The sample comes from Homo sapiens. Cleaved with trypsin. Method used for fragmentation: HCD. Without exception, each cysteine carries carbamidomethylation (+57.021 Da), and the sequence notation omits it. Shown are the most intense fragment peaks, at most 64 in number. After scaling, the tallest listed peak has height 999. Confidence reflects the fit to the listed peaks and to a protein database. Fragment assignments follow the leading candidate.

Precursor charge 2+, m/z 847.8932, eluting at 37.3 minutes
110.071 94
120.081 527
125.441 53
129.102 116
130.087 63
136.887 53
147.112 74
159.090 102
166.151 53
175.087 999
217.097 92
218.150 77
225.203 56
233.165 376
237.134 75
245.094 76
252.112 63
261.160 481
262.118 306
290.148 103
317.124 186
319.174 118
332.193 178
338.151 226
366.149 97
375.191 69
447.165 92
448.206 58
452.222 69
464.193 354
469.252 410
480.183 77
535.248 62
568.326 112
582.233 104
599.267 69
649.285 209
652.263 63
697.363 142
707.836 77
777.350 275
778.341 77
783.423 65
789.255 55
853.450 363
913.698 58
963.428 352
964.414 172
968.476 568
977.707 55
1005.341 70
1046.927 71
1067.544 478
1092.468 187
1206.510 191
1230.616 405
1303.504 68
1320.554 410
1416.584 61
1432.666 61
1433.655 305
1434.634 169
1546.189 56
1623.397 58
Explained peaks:
120.081: imm(F)
159.090: imm(W)
233.165: a2
261.160: b2
319.174: y3
535.248: y5
649.285: y6
652.263: y11-17^2
777.350: y7
963.428: y8
1092.468: y9
1206.510: y10
1320.554: y11
1433.655: y12
Proposed peptides:
1. IFINNEWQNSESGR selected as M+1, 0.85
Modified residues: none
Intensity explained: 33%
Source protein: Retinal dehydrogenase 2 (ALDH1A2, O94788)
Measured neutral mass: 1693.772 Da (M+1 peak)